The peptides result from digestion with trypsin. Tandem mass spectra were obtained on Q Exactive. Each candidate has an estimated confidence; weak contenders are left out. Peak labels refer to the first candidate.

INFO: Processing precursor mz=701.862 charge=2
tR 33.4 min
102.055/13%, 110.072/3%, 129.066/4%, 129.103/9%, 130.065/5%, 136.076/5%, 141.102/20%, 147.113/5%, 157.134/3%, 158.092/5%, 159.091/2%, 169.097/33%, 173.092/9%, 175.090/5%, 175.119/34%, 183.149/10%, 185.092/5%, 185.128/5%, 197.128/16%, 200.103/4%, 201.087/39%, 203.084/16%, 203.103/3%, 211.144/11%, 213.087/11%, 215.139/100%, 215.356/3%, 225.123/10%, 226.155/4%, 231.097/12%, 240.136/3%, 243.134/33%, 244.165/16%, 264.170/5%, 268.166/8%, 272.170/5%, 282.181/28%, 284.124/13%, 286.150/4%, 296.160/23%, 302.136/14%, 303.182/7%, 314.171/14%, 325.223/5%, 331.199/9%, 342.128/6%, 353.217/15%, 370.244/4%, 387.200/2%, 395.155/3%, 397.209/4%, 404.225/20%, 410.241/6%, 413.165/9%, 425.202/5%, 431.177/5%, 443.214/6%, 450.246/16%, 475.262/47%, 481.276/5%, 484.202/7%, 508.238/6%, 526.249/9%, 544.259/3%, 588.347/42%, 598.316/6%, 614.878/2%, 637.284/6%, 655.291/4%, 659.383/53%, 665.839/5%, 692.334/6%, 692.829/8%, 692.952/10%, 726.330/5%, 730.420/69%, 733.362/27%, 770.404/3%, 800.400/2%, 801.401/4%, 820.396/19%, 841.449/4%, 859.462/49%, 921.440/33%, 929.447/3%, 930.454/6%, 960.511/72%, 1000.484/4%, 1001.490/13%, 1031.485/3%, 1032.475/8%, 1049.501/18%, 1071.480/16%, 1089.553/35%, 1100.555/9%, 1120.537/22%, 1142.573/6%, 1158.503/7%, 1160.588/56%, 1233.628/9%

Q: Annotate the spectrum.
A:
| m/z | ion |
|---|---|
| 102.055 | a_1+ |
| 157.134 | int. IA-CO |
| 158.092 | y_1-NH3+ |
| 173.092 | int. AT |
| 175.119 | y_1+ |
| 185.128 | int. IA |
| 201.087 | int. AE |
| 203.103 | int. ET-CO |
| 213.087 | int. ET-H2O |
| 215.139 | a_2+ |
| 225.123 | b_2-H2O+ |
| 231.097 | int. ET |
| 243.134 | b_2+ |
| 284.124 | int. AET-H2O |
| 286.150 | y_2-NH3+ |
| 296.160 | b_3-H2O+ |
| 302.136 | int. AET |
| 314.171 | b_3+ |
| 387.200 | y_3-NH3+ |
| 404.225 | y_3+ |
| 425.202 | b_4-H2O+ |
| 431.177 | int. AETE |
| 443.214 | b_4+ |
| 475.262 | y_4+ |
| 526.249 | b_5-H2O+ |
| 544.259 | b_5+ |
| 588.347 | y_5+ |
| 655.291 | b_6-H2O+ |
| 659.383 | y_6+ |
| 726.330 | b_7-H2O+ |
| 730.420 | y_7+ |
| 841.449 | y_8-H2O+ |
| 859.462 | y_8+ |
| 960.511 | y_9+ |
| 1089.553 | y_10+ |
| 1100.555 | b_11+ |
| 1142.573 | y_11-H2O+ |
| 1160.588 | y_11+ |

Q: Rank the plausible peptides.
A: EIAETEAALATQR (confident)

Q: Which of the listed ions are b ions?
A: b2, b3, b4, b5 and b11.